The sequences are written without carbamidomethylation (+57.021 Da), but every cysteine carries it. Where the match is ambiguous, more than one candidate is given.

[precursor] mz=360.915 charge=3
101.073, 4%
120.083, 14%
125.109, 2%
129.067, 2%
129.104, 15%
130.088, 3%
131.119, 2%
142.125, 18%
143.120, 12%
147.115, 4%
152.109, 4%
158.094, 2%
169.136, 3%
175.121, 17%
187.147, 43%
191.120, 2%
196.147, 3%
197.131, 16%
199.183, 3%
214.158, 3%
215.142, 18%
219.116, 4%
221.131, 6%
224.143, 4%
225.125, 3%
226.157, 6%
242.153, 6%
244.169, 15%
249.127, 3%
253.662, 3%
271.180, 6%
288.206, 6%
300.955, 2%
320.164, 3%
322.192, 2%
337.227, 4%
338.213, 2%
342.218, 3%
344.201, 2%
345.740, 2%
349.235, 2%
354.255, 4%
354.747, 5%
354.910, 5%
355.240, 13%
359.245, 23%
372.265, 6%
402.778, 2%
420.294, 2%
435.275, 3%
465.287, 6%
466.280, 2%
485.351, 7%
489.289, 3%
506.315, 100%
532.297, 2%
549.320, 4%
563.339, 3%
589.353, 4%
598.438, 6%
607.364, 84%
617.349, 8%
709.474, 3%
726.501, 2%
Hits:
1) QLIQLLKPK (prob. 99%)
Modifications: none | Share of listed intensity explained: 21% | Bond coverage: 7 of 8 | Protein: 1-deoxy-D-xylulose 5-phosphate reductoisomerase (dxr, A0AAW8R814) | Location: 44-52 | Taxon: Carnobacterium divergens | Neutral mass: 1079.723 Da
Fragment annotation:
147.115: y1
244.169: y2
372.265: y3
485.351: y4
598.438: y5
726.501: y6
420.294: y7^2
242.153: b2
355.240: b3
709.474: b6
129.104: y1-H2O
130.088: y1-NH3
226.157: y2-H2O
354.255: y3-H2O
224.143: b2-H2O
225.125: b2-NH3
337.227: b3-H2O
338.213: b3-NH3
465.287: b4-H2O
101.073: a1
214.158: a2
354.910: p-H2O^3

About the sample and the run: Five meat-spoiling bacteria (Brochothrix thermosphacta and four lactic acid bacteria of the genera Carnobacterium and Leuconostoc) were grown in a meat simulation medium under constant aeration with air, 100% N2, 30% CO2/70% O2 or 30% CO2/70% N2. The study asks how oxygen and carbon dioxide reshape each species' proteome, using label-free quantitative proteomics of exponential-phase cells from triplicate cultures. Conditions of this sample: material: bacterial cells; medium: meat simulation medium; time: exponential growth phase. The proteins had been digested by trypsin. Spectra were acquired by HCD fragmentation; the instrument was Q Exactive HF-X.